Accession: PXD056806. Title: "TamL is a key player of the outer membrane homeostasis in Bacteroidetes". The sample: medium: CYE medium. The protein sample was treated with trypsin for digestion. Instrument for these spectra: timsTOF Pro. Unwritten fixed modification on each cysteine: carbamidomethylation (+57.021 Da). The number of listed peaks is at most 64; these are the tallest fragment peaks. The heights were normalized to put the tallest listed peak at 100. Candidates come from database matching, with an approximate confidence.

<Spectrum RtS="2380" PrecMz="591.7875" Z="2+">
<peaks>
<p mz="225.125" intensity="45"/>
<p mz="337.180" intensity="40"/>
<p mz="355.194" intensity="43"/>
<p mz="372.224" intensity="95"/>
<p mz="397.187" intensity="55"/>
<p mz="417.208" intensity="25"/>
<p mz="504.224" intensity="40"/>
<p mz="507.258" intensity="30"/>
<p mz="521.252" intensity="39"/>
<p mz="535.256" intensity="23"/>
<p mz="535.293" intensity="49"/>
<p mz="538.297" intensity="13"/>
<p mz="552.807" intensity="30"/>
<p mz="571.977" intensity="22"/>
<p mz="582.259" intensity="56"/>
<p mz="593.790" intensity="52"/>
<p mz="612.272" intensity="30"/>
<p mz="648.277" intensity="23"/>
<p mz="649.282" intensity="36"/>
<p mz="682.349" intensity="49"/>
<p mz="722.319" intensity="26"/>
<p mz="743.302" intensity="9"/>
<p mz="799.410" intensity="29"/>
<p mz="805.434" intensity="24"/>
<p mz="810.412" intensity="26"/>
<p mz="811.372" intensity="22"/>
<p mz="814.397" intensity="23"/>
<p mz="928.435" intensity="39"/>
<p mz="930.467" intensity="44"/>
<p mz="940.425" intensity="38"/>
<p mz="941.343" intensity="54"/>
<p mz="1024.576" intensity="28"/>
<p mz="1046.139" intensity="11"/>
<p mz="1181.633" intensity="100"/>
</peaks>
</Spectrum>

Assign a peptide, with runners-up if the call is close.
EIEEFYPQK [99%]

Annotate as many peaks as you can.
225.125  b2-H2O
355.194  y3-NH3
372.224  y3
397.187  y6-H2O(2+)
535.293  y4
648.277  b5
682.349  y5
940.425  y7

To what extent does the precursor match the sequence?
The calculated value is m/z 591.7875, and the resulting error is 0.0 ppm.